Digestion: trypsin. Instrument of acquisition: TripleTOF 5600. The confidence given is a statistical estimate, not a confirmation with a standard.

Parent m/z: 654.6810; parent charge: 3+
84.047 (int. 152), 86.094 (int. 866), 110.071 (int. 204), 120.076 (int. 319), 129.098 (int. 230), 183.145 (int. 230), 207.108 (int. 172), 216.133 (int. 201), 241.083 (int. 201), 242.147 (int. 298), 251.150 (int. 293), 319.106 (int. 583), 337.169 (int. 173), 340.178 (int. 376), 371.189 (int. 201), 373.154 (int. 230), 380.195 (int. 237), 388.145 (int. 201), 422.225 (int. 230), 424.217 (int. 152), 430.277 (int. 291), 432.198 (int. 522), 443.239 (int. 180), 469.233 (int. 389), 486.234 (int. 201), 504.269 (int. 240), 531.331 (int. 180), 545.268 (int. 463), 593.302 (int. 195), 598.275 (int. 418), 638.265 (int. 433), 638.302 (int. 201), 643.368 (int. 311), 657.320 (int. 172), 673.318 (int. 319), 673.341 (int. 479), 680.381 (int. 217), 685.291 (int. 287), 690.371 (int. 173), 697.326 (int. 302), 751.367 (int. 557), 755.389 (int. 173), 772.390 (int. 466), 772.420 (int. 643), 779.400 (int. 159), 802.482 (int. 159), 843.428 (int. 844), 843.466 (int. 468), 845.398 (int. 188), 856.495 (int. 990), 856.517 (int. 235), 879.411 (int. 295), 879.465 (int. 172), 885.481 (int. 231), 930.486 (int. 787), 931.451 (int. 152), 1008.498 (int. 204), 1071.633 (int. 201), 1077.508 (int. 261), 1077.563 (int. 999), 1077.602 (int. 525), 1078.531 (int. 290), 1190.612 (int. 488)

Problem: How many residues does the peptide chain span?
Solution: 17 residues long.

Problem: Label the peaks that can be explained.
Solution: 504.269 y4, 422.225 y7++ +PLE, 930.486 y8 +S, 1077.563 y9 +F, 1190.612 y10 +I, 319.106 b3 +C(+57.02)SA, 432.198 b4 +L, 545.268 b5 +L, 673.341 b6 +Q, 772.390 b7 +V, 885.481 b8 +I, 755.389 b7-NH3, 86.094 L/I immonium

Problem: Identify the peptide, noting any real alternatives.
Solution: C(+57.02)SALLQVIFSPLEEEVK
ID confidence: confident, 99%
Other candidates: n/a